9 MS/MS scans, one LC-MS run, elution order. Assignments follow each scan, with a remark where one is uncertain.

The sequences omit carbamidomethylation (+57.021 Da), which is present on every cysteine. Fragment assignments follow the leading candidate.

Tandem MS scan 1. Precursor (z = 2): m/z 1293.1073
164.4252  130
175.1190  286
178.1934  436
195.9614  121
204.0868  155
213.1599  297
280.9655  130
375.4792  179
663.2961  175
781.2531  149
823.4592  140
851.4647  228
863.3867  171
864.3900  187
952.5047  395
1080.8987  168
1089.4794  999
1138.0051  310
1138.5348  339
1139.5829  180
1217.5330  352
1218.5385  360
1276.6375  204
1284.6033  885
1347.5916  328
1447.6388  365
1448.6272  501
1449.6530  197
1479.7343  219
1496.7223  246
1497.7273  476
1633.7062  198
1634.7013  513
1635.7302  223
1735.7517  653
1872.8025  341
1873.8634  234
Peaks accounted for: y1 +R at 175.1190 | y6 at 663.2961 | y8 +AE at 863.3867 | y10 +PE at 1089.4794 | y11 +Q at 1217.5330 | y13 +TE at 1447.6388 | y14 +W at 1633.7062 | b2 +VL at 213.1599 | b8 at 851.4647 | b9 +T at 952.5047 | b13 at 1496.7223 | b13-NH3 at 1479.7343 | p-NH3^2+ at 1284.6033 | y8 13C at 864.3900 | y11 13C at 1218.5385
Assignment: VLVSVSEHTWTEQPEAESSQADR
Certainty: probable, 90%

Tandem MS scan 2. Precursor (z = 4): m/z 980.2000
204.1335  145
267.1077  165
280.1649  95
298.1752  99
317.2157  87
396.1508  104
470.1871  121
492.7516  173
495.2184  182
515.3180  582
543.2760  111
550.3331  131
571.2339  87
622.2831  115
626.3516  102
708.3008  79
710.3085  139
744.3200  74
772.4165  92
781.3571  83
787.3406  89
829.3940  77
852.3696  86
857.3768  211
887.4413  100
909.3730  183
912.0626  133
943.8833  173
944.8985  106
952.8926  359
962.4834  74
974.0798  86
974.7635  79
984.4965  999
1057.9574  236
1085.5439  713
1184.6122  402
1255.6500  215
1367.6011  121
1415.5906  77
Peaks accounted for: no assignments
Assignment: none found

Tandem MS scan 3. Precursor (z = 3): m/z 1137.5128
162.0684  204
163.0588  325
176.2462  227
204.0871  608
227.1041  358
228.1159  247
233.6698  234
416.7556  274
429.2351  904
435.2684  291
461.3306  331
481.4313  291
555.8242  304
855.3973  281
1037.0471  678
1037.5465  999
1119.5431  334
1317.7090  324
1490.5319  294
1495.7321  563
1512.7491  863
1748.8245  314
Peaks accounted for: no assignments
Assignment: unknown

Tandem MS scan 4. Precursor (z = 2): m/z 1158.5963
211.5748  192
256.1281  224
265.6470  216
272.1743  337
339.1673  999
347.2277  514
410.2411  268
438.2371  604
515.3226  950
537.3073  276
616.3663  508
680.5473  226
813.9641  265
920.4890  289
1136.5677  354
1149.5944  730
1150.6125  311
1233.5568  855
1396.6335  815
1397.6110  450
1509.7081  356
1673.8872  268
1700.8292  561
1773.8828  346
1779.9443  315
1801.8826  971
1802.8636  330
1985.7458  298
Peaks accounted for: no assignments
Assignment: unassigned

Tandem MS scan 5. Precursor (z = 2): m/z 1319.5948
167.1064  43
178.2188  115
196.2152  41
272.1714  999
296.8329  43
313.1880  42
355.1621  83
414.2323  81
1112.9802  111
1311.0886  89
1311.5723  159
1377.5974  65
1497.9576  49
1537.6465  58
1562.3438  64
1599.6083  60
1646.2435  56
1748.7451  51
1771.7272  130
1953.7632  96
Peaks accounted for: y2 +PR at 272.1714 | y11 at 1377.5974 | y12 +C at 1537.6465 | y14 +SF at 1771.7272 | y18^2+ at 1112.9802 | b3 +QAL at 313.1880 | b4 +T at 414.2323 | p-NH3^2+ at 1311.0886 | internal PEQ at 355.1621
Assignment: QALTPEQVSFCATHMQQYMDPR
Certainty: probable, 90%

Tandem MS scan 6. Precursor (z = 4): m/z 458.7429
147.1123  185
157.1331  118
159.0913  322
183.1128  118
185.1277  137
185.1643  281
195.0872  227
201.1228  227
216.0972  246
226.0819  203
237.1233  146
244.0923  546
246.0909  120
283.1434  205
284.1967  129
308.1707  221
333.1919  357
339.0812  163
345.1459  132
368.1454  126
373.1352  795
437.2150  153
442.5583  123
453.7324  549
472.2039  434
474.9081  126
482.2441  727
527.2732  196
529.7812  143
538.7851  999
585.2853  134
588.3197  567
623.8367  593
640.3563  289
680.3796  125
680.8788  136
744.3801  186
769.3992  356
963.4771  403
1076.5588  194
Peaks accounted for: no assignments
Assignment: not identified
Part of the spectrum fits: NEEVLAVLGHELGHWK, 4+, precursor 458.49. Ions: y1 at 147.1123 | b2 at 244.0923 | y2 at 333.1919 | b3 at 373.1352 | b4 at 472.2039 | y4 at 527.2732 | b5 at 585.2853 | y5 at 640.3563 | y6 at 769.3992 | y8 at 963.4771 | y9 at 1076.5588

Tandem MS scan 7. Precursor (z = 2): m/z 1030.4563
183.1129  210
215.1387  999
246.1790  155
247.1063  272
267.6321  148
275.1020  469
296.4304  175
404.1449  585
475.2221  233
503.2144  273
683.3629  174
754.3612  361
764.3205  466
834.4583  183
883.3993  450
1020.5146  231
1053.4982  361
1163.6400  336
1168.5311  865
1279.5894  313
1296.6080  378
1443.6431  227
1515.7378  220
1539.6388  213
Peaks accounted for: no assignments
Assignment: unidentified

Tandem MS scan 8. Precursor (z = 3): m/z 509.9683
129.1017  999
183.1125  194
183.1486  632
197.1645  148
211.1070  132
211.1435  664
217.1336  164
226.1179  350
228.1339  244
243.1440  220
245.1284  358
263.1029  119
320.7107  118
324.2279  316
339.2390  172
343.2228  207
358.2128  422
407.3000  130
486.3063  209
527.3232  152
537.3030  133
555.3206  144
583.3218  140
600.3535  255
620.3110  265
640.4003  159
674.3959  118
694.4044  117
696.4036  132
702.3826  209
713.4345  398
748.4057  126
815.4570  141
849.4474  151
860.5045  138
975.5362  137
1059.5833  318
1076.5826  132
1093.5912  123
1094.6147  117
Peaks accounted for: no assignments
Assignment: unidentified

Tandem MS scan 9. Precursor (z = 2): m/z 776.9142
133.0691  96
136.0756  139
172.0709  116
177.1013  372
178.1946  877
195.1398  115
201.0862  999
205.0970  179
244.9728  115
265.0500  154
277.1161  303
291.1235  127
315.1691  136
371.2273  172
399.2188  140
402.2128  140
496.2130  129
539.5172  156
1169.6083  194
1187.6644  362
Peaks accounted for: no assignments
Assignment: no reliable match

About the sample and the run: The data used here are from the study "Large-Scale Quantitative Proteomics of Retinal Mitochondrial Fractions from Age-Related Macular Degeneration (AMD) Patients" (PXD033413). Organism(s): Homo sapiens. Label-free quantitative proteomics of organelle (mitochondria)-enriched fractions of retinal pigment epithelium from human donor eyes, comparing donors without AMD (Minnesota Grading System stage 1) with donors with early AMD (stage 2). The aim is to find dysregulation of the RPE mitochondrial proteome during the transition from healthy aging to early AMD. Digestion was done with trypsin. Mass spectrometer used: Orbitrap Fusion Lumos.